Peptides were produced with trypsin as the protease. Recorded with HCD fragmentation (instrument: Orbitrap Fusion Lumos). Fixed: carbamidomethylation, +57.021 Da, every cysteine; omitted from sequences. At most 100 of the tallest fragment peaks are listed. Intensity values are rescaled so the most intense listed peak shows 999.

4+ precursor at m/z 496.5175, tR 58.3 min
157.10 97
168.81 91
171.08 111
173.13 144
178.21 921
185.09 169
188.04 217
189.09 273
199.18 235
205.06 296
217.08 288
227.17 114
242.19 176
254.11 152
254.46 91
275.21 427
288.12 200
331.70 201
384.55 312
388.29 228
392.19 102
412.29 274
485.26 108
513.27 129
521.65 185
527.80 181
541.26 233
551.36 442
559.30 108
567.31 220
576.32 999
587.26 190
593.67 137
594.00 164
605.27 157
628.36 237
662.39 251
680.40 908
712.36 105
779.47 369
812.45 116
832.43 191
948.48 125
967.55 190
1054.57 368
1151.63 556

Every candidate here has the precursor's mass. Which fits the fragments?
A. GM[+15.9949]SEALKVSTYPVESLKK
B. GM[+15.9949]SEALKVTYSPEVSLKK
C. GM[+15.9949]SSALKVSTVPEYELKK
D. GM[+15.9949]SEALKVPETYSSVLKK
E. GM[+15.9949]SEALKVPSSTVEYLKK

E, i.e. GM[+15.9949]SEALKVPSSTVEYLKK. Series b and y, matched ions: 10 for A, 10 for B, 5 for C, 12 for D and 16 for E.

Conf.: 99%
Interpreted peaks: 275.21 y2+ | 388.29 y3+ | 551.36 y4+ | 680.40 y5+ | 779.47 y6+ | 967.55 y8+ | 1054.57 y9+ | 527.80 y9++ | 1151.63 y10+ | 576.32 y10++ | 384.55 y10+++ | 521.65 y14+++ | 593.67 y16+++ | 205.06 b2+ | 605.27 b6+ | 832.43 b8+ | 662.39 y5-H2O+ | 331.70 y5-H2O++ | 567.31 y10-H2O++ | 541.26 b6-CH4SO+ | 587.26 b6-H2O+ | 157.10 int PS-CO | 171.08 int ST-H2O | 185.09 int PS | 189.09 int ST | 217.08 int SE | 242.19 int LK | 288.12 int SEA | 412.29 int ALKV | 594.00 y16+++ M+1